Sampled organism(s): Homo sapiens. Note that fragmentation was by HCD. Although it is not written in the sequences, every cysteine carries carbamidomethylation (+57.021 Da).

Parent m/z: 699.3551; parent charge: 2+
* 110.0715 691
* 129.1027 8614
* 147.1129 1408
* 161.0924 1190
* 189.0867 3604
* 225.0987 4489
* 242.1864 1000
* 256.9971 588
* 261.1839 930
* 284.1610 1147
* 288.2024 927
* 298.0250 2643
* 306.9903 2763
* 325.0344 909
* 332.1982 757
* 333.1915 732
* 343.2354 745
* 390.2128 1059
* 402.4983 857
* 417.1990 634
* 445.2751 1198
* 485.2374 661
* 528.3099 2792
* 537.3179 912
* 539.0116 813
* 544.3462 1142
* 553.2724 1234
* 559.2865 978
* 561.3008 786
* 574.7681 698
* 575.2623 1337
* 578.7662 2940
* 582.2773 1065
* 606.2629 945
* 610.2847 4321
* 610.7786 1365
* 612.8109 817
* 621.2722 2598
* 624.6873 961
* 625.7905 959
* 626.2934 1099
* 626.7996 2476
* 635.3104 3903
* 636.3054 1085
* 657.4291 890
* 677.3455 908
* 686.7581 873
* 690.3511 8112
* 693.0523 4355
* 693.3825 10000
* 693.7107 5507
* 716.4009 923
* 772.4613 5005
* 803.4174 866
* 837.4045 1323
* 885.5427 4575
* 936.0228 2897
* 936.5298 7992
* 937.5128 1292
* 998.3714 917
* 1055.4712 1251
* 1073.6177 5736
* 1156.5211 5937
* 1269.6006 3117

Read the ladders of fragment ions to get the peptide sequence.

Precursor record: m/z 699.3551 | charge 2+ | neutral mass 1396.696 Da.

From a start of water plus a proton (19.018), the y ions read from the C-terminal end:
y1 147.1129: +128.0951 = K
y2 333.1915: +186.0786 = W
y3 390.2128: +57.0213 = G
y4 553.2724: +163.0596 = Y
y6 837.4045: +284.1321 = a gap (could be F + H, in either order)
y8 1055.4712: +218.0667 = a gap (could be A + M(+15.99), or M + S, in either order)
y9 1156.5211: +101.0499 = T
y10 1269.6006: +113.0795 = L/I
From the final y ion to the whole peptide (MH+): 128.10 = K

The b-ion series, read from the N-terminus, with a start of 1.007 (one proton):
b2 242.1864: +241.1791 = a gap (could be K + L/I, in either order)
b3 343.2354: +101.0490 = T
b5 561.3008: +218.0654 = a gap (could be A + M(+15.99), or M + S, in either order)

These singly charged ions give only part of the sequence: KLT[218.0654][284.1321]YGWK. Read L as L or I.

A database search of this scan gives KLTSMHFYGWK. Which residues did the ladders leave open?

218.0654 = SM (calculated 218.073)
284.1321 = HF (calculated 284.127)
Calculated mass 1396.696 Da; observed 1396.696 Da.

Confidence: very high
What each peak is:
y(1)-H2O 129.10
precursor-H2O²⁺ 690.35
y(9) 1156.52
y(10)²⁺ 635.31
y(10) 1269.60
y(9)²⁺ 578.77
y(10)-NH3²⁺ 626.80
y(1) 147.11
y(6) 837.40
y(8) 1055.47
y(4) 553.27
b(10)²⁺ 626.29
y(3) 390.21
b(2) 242.19
b(5) 561.30
b(3) 343.24
y(2) 333.19
imm. H 110.07